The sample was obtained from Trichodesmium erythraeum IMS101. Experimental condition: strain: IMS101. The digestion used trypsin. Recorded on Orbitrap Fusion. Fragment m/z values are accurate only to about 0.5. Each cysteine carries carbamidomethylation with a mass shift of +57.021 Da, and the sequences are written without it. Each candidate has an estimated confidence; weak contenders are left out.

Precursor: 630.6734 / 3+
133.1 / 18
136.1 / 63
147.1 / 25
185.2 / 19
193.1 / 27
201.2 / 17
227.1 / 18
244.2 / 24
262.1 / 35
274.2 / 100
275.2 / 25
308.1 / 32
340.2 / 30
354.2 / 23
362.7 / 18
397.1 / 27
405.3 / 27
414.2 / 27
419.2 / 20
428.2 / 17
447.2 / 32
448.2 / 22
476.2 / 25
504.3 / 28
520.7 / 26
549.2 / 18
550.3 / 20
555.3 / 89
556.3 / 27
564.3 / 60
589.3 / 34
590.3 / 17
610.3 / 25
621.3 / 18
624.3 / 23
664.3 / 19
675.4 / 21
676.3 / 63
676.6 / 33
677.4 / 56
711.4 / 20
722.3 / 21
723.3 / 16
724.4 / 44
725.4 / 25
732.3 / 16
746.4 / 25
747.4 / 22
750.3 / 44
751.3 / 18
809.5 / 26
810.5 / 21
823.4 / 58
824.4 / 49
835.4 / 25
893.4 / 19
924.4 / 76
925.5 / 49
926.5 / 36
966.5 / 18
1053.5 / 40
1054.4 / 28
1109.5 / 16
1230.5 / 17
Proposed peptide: RKEPVNLETFSLSDVR
Estimated probability: 0.99
Molecular formula: C82H136N24O27
Calculated mass: 1889.0007 Da
Error: -1.2 ppm
Matched intensity: 35%
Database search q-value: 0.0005
Protein match: Uncharacterized protein (Tery_2185, Q113A8)
Location: 63-78
Protein's organism: Trichodesmium erythraeum
Stretches of unproven order: R1-E3, P4-V5, S13-D14, V15-R16
Annotation: 274.2 = y2 | 362.7 = b6^2+ | 397.1 = b3-NH3 | 414.2 = b3 | 419.2 = b7^2+ | 476.2 = y4 | 589.3 = y5 | 590.3 = y5 iso1 | 610.3 = b5 | 676.3 = y6 | 724.4 = b6 | 725.4 = b6 iso1 | 823.4 = y7 | 924.4 = y8 | 925.5 = y8 iso1 | 966.5 = b8 | 1053.5 = y9 | 1054.4 = y9 iso1